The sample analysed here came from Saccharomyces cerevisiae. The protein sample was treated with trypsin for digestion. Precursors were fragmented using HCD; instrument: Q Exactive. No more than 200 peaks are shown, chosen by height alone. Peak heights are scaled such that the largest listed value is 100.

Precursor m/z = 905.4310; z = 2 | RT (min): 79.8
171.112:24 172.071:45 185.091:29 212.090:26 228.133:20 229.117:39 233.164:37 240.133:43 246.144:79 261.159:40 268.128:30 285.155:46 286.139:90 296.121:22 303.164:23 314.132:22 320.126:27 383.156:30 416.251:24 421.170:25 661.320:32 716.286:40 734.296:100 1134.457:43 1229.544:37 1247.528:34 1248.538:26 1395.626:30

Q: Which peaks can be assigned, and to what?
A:
- 246.14: y(2)
- 303.16: y(3)
- 416.25: y(4)
- 320.13: b(3)
- 421.17: b(4)
- 734.30: b(7)
- 1134.46: b(11)
- 1247.53: b(12)
- 228.13: y(2)-H2O
- 229.12: y(2)-NH3
- 285.16: y(3)-H2O
- 286.14: y(3)-NH3
- 716.29: b(7)-H2O
- 1229.54: b(12)-H2O
- 171.11: int. LG
- 172.07: int. GN
- 185.09: int. PS
- 233.16: int. LF-CO
- 261.16: int. LF
- 296.12: int. DTP-H2O
- 314.13: int. DTP
- 661.32: int. PSDTLF
- 1248.54: b(12) isotope

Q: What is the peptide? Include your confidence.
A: FGDTPSEPSDTLFLGNL
Probability correct: 99%
Also possible: none in contention

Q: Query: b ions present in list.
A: b3, b4, b7, b11 and b12.

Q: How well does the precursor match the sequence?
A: The theoretical m/z is 905.4307, which gives an error of +0.3 ppm.